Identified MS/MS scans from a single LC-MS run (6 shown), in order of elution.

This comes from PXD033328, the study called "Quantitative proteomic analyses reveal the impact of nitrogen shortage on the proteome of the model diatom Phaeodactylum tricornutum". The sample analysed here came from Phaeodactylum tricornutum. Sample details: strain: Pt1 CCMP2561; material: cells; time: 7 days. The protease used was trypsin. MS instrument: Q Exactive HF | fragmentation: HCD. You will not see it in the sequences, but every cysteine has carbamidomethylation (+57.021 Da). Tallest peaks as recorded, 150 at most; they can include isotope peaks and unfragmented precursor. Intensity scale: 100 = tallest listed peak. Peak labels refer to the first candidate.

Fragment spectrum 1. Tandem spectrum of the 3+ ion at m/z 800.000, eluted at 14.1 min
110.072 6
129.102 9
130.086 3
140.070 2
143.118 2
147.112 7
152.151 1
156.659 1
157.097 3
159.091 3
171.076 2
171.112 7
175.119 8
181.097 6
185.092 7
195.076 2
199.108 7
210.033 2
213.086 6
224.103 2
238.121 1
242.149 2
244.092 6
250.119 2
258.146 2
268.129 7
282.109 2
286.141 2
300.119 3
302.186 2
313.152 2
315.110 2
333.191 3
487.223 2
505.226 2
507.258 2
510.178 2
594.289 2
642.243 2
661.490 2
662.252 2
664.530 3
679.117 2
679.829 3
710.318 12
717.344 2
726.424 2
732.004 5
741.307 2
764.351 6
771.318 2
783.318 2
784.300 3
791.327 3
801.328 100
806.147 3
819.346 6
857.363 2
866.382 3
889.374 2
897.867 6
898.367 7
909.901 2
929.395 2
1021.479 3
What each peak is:
147.112,y1
333.191,y2
507.258,y4
594.289,y5
929.395,y8
897.867,y16^2
129.102,y1-18
130.086,y1-17
764.351,y7-64
783.318,y14-18^2
213.086,b2-18
300.119,b3-18
268.129,internal TSP-18
286.141,internal TSP
642.243,internal PNSNND
110.072,imm. H
159.091,imm. W
898.367,y16^2 13C
Ranked matches: {"ETSPTSPNSNNDSHTSM[Oxidation]SSSWK at M+1": "90%"}
Monoisotopic mass: 2395.9823 Da

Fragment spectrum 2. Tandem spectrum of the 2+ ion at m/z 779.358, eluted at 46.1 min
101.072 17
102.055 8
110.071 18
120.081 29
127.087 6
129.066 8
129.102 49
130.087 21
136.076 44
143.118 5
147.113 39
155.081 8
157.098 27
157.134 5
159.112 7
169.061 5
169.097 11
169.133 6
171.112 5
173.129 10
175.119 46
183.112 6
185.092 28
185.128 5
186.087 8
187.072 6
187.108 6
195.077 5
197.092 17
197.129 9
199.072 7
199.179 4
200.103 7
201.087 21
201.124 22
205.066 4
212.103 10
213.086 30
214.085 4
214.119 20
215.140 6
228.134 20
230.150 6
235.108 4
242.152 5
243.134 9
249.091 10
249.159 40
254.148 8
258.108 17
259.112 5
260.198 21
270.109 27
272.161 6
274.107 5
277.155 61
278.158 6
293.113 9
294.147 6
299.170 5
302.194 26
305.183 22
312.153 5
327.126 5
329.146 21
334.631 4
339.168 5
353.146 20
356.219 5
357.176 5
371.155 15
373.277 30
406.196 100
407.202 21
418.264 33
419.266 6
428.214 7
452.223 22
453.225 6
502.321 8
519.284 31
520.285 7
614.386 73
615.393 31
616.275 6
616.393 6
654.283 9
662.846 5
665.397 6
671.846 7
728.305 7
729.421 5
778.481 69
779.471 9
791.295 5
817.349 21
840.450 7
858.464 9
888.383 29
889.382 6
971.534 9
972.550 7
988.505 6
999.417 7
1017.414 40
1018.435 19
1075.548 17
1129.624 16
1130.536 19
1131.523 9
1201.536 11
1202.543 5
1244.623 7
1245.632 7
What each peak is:
175.119,y1
452.223,y3
654.283,y5
817.349,y6
888.383,y7
1017.414,y8
1201.536,y10
157.098,b2
228.134,b3
357.176,b4
428.214,b5
999.417,y8-18
339.168,b4-18
129.102,a2
258.108,internal GAE
329.146,internal GAEA
102.055,imm. E
136.076,imm. Y
259.112,internal GAE 13C
453.225,y3 13C
889.382,y7 13C
1202.543,y10 13C
Ranked matches: {"VGAEAIEAYSN[Deamidated]NYR": "98%"}
Monoisotopic mass: 1556.7107 Da

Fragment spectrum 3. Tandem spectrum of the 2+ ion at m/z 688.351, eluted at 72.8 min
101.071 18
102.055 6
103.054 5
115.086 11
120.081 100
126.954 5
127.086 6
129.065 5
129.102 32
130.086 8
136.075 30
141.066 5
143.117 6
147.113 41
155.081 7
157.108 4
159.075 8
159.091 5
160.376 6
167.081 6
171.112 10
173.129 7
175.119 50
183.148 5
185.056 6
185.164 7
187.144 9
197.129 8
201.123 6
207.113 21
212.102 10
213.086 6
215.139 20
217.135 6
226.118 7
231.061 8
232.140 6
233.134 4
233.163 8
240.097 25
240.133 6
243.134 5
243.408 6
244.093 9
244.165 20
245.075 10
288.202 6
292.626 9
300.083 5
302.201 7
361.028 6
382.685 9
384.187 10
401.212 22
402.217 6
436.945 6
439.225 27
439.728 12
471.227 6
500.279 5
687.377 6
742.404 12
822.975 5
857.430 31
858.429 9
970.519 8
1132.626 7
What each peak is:
175.119,y1
401.212,y3
500.279,y4
742.404,y6
857.430,y7
970.519,y8
157.108,y1-18
384.187,y3-17
240.097,b2-18
101.071,a1
102.055,imm. E
120.081,imm. F
402.217,y3 13C
858.429,y7 13C
Ranked matches: {"QEFIDELVPER at M+1": "99%"}
Monoisotopic mass: 1373.6827 Da

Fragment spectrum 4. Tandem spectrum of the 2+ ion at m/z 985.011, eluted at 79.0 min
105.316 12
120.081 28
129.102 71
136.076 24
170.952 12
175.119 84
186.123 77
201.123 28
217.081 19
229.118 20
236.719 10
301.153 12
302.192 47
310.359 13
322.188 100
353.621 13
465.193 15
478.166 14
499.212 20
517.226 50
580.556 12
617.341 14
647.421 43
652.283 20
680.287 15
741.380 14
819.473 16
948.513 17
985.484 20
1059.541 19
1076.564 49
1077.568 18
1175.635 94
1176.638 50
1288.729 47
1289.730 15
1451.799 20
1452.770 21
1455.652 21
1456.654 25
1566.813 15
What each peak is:
175.119,y1
322.188,y2
647.421,y5
819.473,y7
948.513,y8
1076.564,y9
1175.635,y10
1288.729,y11
1451.799,y12
1566.813,y13
217.081,b2
517.226,b5
680.287,b6
1059.541,y9-17
499.212,b5-18
652.283,b12-18^2
186.123,internal GK
120.081,imm. F
136.076,imm. Y
1077.568,y9 13C
1176.638,y10 13C
1289.730,y11 13C
Ranked matches: {"SEGKDYIVQEGDVILFR at M+1": "99%"}
Monoisotopic mass: 1967.0000 Da

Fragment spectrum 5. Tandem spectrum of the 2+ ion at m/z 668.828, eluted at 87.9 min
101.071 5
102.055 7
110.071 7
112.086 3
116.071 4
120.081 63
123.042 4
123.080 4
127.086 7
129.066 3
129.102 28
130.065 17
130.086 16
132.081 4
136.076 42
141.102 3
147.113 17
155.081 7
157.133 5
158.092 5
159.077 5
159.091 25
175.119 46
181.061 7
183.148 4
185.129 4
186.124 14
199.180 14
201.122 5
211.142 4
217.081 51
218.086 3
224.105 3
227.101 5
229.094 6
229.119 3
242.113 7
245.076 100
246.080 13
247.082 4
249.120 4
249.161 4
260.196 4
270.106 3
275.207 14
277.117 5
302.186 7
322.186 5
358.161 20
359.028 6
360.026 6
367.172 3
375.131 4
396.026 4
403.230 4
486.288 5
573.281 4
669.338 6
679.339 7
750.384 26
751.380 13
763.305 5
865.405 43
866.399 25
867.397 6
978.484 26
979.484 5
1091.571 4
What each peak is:
175.119,y1
403.230,y3
679.339,y5
750.384,y6
865.405,y7
978.484,y8
1091.571,y9
245.076,b2
358.161,b3
158.092,y1-17
217.081,a2
201.122,internal ID-28
229.119,internal ID
277.117,internal FE
102.055,imm. E
112.086,imm. R-17
120.081,imm. F
218.086,a2 13C
246.080,b2 13C
247.082,b2 13C2
751.380,y6 13C
979.484,y8 13C
Ranked matches: {"DELIDAFELDR at M+1": "99%"}
Monoisotopic mass: 1334.6354 Da

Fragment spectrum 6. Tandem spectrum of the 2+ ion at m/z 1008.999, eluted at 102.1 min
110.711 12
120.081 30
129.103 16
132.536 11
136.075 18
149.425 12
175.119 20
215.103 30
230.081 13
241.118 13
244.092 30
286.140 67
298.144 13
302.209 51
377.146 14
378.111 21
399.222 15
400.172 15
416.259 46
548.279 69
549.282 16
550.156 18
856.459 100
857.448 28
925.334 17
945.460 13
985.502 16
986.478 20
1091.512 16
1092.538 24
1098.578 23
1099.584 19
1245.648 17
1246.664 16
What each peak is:
175.119,y1
416.259,y3
856.459,y7
985.502,y8
1098.578,y9
1245.648,y10
215.103,b2
286.140,b3
399.222,b4
244.092,internal QD
120.081,imm. F
1099.584,y9 13C
Ranked matches: {"DVALQDEFLEPVEDQLR at M+1": "98%"}
Monoisotopic mass: 2014.9848 Da